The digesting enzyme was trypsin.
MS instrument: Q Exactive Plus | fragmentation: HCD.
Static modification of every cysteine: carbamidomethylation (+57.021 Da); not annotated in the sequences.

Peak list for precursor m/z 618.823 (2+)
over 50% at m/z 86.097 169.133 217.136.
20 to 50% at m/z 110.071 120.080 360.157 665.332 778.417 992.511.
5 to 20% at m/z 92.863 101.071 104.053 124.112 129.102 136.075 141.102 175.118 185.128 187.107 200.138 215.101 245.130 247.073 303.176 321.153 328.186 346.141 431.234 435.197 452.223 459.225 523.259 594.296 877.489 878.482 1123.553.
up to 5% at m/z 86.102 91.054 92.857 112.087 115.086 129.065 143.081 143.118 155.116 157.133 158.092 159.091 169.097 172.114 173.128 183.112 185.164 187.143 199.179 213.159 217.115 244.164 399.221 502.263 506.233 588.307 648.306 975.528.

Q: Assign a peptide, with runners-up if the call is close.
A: IMDVIAAAGGYR
Estimated confidence: 0.99
Competing matches: -

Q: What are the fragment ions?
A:
86.097	imm. L/I
101.071	internal AG-CO
104.053	imm. M
112.087	imm. R-NH3
115.086	internal AA-CO
129.065	internal AG
136.075	imm. Y
143.081	internal AA
157.133	internal IA-CO
158.092	y1-NH3
175.118	y1
185.128	internal IA
185.164	internal VI-CO
187.107	internal DV-CO
213.159	internal VI
215.101	internal DV
217.136	a2
245.130	b2
247.073	internal MD
321.153	y2-NH3
328.186	internal DVI
346.141	internal MDV
360.157	b3
399.221	internal DVIA
435.197	y4-NH3
452.223	y4
459.225	b4
506.233	y5-NH3
523.259	y5
594.296	y6
648.306	y7-NH3
665.332	y7
778.417	y8
877.489	y9
992.511	y10
1123.553	y11

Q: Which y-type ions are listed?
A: y1, y4, y5, y6, y7, y8, y9, y10 and y11.

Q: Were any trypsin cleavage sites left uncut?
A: The peptide contains none.